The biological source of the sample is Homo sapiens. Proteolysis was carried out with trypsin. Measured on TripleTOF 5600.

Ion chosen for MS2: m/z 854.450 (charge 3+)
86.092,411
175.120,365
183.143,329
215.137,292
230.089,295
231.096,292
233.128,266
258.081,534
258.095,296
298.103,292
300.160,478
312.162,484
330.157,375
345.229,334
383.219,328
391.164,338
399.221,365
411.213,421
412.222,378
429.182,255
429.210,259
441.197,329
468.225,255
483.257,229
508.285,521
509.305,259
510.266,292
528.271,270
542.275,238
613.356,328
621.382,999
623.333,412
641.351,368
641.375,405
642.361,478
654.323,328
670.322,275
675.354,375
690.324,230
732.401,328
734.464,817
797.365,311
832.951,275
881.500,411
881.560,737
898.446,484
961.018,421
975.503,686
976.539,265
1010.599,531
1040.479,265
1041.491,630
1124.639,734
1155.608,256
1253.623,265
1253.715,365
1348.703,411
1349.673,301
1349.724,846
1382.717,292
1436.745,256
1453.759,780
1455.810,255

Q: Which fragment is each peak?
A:
- 175.120: y1
- 215.137: a2
- 300.160: b3
- 345.229: y3
- 391.164: internal NEF
- 429.210: b4
- 508.285: y4
- 621.382: y5
- 641.351: b6
- 734.464: y6
- 898.446: b8
- 1010.599: y8
- 1124.639: y9
- 1382.717: y11
- 1436.745: y12-NH3
- 1453.759: y12

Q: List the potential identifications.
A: LEGELVPC[+57.0215]PLAEENEFILYAVR (very strong)

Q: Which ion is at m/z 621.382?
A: For m/z 621.382, the assignment is y5: the last 5 residues (LYAVR), charge 1+.

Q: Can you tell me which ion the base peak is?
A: The ion y5 accounts for m/z 621.382: the last 5 residues (LYAVR), charge 1+.

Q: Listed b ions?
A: b3, b4, b6 and b8.

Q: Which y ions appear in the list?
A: y1, y3, y4, y5, y6, y8, y9, y11 and y12.